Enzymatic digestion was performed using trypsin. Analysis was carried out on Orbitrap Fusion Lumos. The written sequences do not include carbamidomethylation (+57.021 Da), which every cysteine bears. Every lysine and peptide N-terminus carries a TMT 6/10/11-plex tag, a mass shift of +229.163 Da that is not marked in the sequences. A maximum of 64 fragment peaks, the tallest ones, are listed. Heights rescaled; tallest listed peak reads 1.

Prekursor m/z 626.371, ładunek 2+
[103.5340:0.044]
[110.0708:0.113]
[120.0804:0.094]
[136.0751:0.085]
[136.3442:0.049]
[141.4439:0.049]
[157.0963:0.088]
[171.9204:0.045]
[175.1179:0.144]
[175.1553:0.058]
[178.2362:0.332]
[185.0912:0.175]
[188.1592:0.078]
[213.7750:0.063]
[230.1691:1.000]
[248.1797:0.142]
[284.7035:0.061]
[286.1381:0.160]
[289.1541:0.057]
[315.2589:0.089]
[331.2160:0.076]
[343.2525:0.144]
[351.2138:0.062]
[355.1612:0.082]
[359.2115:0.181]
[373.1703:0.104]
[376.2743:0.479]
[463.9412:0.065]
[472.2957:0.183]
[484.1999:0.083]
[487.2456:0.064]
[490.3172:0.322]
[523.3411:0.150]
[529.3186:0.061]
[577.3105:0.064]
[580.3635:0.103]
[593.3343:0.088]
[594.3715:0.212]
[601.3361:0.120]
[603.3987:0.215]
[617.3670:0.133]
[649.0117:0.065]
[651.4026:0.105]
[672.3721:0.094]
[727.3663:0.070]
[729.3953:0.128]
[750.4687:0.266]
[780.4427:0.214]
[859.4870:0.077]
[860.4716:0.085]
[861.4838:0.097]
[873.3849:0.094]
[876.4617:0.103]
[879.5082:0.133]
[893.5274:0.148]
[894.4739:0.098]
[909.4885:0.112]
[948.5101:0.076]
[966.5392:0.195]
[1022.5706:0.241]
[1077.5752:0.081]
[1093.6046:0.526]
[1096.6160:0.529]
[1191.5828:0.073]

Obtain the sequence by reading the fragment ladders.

The 2+ precursor ion, m/z 626.371, has neutral mass 1250.727 Da.

From the C-terminus, the y series, with water plus one proton (19.018) as its origin:
y1 376.2743: +357.2565 = K(+229.16)
y2 523.3411: +147.0668 = F
y3 580.3635: +57.0224 = G
y4 651.4026: +71.0391 = A
y5 780.4427: +129.0401 = E
y6 909.4885: +129.0458 = E
Gap from the last y ion to MH+: 342.25 = L/I with the terminal +229.16

b ladder, starting at 1.007 for a proton, read from the N-terminus:
b1 343.2525: +342.2452 = L/I with the terminal +229.16
b2 472.2957: +129.0432 = E
b3 601.3361: +129.0404 = E
b4 672.3721: +71.0360 = A
b5 729.3953: +57.0232 = G
b6 876.4617: +147.0664 = F
From the final b ion to the whole peptide (MH+ minus water): 357.26 = K(+229.16)

Answer: the peptide is LEEAGFK, with calculated mass 1250.728 Da. These steps cannot tell L from I.

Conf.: almost certain
Annotated peaks: 376.2743 y1 | 523.3411 y2 | 580.3635 y3 | 651.4026 y4 | 780.4427 y5 | 909.4885 y6 | 343.2525 b1 | 472.2957 b2 | 601.3361 b3 | 672.3721 b4 | 729.3953 b5 | 876.4617 b6 | 315.2589 a1 | 617.3670 precursor-H2O²⁺ | 120.0804 F immonium | 230.1691 intact tag